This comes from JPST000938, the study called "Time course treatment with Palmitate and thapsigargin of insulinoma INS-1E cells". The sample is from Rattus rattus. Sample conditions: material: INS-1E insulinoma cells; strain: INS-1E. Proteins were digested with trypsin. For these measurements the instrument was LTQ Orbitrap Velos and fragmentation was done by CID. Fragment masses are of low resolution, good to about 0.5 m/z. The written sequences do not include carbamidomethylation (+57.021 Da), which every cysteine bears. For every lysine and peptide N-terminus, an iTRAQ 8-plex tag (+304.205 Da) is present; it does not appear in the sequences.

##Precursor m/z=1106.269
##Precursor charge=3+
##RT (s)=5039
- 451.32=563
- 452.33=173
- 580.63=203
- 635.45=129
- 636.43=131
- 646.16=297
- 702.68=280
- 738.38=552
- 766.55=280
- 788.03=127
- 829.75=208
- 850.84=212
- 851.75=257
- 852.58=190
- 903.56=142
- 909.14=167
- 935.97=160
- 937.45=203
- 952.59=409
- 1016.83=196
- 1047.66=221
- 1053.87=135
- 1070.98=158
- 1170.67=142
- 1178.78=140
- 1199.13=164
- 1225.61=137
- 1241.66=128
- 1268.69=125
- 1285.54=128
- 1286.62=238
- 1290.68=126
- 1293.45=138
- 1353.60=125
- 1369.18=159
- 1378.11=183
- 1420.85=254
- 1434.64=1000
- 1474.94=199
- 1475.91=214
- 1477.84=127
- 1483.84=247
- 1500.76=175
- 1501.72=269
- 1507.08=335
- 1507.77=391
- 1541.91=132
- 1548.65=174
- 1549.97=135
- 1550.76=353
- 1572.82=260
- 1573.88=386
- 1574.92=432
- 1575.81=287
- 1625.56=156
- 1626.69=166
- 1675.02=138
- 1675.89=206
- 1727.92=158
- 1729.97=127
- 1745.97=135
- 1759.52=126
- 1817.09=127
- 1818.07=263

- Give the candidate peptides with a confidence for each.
  FISNPNSIILAVTAANTDM[+15.9949]ATSEALK
Posterior probability: 99%
Alternative assignments: -

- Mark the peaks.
  y1: 451.32
y3: 635.45
y5: 851.75
y6: 952.59
y9: 1285.54
y11: 1500.76
y18 2+: 1070.98
b4: 766.55
b9: 1290.68
b11: 1474.94
b12: 1573.88
b13: 1675.02
b14: 1745.97
b15: 1817.09
b15 2+: 909.14
b17 2+: 1016.83
y11-NH3: 1483.84
b7-NH3: 1047.66
a4 or b11 2+: 738.38
y8 or y20 2+: 1170.67
b11 13C: 1475.91
b12 13C: 1574.92

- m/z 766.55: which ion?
  m/z 766.55 is labelled b4, which refers to the first 4 residues (FISN), charge 1+.